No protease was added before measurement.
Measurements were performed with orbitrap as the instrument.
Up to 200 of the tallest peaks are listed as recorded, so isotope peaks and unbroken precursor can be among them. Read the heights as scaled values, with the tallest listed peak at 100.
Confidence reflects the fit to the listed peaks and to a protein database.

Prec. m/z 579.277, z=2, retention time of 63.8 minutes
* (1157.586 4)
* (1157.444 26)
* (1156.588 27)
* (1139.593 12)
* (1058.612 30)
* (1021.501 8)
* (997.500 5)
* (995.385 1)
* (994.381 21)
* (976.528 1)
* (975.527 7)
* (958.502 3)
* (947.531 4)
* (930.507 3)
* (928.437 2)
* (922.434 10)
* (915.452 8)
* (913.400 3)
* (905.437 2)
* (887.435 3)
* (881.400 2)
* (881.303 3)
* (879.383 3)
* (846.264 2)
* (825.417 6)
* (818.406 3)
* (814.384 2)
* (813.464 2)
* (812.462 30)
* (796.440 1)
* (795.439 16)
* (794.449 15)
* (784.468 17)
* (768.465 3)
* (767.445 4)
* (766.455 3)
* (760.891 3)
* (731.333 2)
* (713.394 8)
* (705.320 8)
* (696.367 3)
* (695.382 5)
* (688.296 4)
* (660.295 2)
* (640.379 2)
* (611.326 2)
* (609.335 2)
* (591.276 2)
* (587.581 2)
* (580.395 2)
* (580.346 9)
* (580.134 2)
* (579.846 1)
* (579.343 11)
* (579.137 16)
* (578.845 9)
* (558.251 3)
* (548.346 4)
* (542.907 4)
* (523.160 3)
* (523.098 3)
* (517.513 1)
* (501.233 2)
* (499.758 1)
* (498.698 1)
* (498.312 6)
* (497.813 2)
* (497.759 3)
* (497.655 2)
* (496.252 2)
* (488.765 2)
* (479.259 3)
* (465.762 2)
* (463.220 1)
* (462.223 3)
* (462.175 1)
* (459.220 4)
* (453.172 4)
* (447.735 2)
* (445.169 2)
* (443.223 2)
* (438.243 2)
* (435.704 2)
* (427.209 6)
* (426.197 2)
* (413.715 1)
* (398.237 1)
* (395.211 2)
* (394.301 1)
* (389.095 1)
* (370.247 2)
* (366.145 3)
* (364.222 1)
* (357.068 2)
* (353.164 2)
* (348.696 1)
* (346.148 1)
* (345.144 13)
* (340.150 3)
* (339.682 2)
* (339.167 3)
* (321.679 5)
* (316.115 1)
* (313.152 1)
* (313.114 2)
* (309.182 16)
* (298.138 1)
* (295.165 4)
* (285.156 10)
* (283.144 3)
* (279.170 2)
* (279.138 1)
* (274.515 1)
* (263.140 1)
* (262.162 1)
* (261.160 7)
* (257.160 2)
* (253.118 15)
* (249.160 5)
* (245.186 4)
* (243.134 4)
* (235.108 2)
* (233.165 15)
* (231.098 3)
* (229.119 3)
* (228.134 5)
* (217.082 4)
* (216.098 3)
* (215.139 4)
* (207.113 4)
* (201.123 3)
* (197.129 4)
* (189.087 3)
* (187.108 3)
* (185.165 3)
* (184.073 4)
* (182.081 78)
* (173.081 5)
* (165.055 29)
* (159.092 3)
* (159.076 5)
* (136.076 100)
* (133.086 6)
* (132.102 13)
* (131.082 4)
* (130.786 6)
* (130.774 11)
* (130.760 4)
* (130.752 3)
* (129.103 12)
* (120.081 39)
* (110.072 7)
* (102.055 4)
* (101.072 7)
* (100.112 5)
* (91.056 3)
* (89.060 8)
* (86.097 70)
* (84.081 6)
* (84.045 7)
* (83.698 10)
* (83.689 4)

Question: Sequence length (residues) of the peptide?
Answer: The peptide is 10 residues long.

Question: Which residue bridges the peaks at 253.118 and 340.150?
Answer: The residue matching the gap of 87.032 is serine (S), residue mass 87.032.

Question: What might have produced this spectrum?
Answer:
1. FLDSQNLSAY (99%)

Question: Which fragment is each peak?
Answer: 182.081 (y1); 253.118 (y2); 340.150 (y3); 261.160 (b2); 463.220 (b4); 591.276 (b5); 705.320 (b6); 818.406 (b7); 905.437 (b8); 235.108 (y2-H2O); 879.383 (y8-H2O); 688.296 (b6-NH3); 233.165 (a2); 443.223 (internal SQNL); 445.169 (internal DSQN); 84.045 (immonium Q-NH3); 86.097 (immonium L/I); 101.072 (immonium Q); 120.081 (immonium F); 136.076 (immonium Y); 262.162 (b2 13C)
Looks chimeric with: QLDRISVYY [z=2] - 345.144 (y2); 713.394 (b6); 812.462 (b7); 915.452 (y7); 975.527 (b8)